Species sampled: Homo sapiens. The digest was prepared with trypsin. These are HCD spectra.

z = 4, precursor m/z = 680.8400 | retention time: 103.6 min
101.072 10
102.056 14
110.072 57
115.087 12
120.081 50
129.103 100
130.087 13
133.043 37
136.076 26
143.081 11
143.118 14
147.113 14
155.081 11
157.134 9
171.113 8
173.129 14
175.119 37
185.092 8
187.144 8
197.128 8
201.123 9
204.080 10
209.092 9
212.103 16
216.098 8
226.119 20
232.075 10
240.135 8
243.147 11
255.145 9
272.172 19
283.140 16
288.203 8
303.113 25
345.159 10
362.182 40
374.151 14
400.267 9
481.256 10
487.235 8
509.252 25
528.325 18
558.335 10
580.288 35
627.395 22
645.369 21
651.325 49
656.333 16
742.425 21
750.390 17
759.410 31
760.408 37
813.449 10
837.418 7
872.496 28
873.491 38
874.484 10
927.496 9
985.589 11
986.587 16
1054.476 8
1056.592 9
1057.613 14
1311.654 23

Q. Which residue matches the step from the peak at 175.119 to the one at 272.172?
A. They sit 97.053 apart, and that matches proline (P) (residue mass 97.053).

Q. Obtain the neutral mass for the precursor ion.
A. By the relation M = (m/z − 1.00728) × 4, M is 2719.331 Da.

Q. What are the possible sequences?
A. [-17.0265]-QIHFAAVSC[+57.0215]GLNKPGTENADVQKPR
Confidence in the match: fairly confident, 90%

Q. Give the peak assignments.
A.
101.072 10 immonium Q
102.056 14 immonium E
110.072 57 immonium H
115.087 12 int. AA-CO
120.081 50 immonium F
129.103 100 unassigned
130.087 13 unassigned
133.043 37 immonium C(cam)
136.076 26 unassigned
143.081 11 int. AA
143.118 14 int. AV-CO
147.113 14 unassigned
155.081 11 int. PG
157.134 9 unassigned
171.113 8 int. AV
173.129 14 unassigned
175.119 37 y1
185.092 8 unassigned
187.144 8 unassigned
197.128 8 a2
201.123 9 unassigned
204.080 10 unassigned
209.092 9 unassigned
212.103 16 unassigned
216.098 8 unassigned
226.119 20 unassigned
232.075 10 unassigned
240.135 8 unassigned
243.147 11 int. NK
255.145 9 y2-NH3
272.172 19 y2
283.140 16 unassigned
288.203 8 unassigned
303.113 25 unassigned
345.159 10 b3-NH3
362.182 40 b3
374.151 14 unassigned
400.267 9 y3
481.256 10 a4
487.235 8 unassigned
509.252 25 b4
528.325 18 y4
558.335 10 unassigned
580.288 35 b5
627.395 22 y5
645.369 21 unassigned
651.325 49 b6
656.333 16 y12²⁺
742.425 21 y6
750.390 17 b7
759.410 31 unassigned
760.408 37 unassigned
813.449 10 y7
837.418 7 b8
872.496 28 unassigned
873.491 38 unassigned
874.484 10 unassigned
927.496 9 y8
985.589 11 unassigned
986.587 16 unassigned
1054.476 8 b10
1056.592 9 unassigned
1057.613 14 unassigned
1311.654 23 y12

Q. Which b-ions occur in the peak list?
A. b3, b4, b5, b6, b7, b8 and b10.